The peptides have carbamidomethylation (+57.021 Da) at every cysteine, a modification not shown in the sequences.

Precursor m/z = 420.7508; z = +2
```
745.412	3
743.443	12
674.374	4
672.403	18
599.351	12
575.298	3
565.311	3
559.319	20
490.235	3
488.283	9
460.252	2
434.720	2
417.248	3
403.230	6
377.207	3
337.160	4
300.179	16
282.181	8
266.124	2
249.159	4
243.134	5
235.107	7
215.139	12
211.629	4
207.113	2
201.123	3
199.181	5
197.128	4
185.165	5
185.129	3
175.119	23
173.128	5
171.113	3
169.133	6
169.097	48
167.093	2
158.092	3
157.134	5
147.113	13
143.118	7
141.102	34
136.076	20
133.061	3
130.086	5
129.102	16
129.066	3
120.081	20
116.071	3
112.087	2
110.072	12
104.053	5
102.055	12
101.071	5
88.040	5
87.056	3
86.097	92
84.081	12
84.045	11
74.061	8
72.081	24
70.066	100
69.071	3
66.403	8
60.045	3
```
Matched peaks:
175.119  y1 +R
417.248  y3 +IE
488.283  y4 +A
559.319  y5 +A
672.403  y6 +L
743.443  y7 +A
169.097  b2 +PA
282.181  b3 +L
158.092  y1-NH3
141.102  a2
157.134  int AL-CO
185.129  int AL
215.139  int IE-CO
243.134  int IE
70.066  imm(P)
84.045  imm(E-H2O)
86.097  imm(L/I)
102.055  imm(E)
112.087  imm(R-NH3)
Call: PALAAIER [secure, 99%]
Molecular formula: C37H65N11O11
Theoretical neutral mass: 839.4865 Da
Error: +0.6 ppm
Matched intensity: 59%
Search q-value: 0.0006
From protein: Acyl-CoA synthetase (GL50803_0086511, A0A644F3M5)
Residues: 193-200
Taxon: Giardia intestinalis
Precursor neutral mass: 839.487 Da
Residues whose order the peaks leave open: I6-E7

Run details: The sample analysed here came from Giardia lamblia ATCC 50803. Experimental condition: material: trophozoite cells; medium: TYI-S-33; strain: WB-C6; genotype: parental, metronidazole sensitive. The proteins were cleaved with trypsin. Setup: Q Exactive Plus, HCD.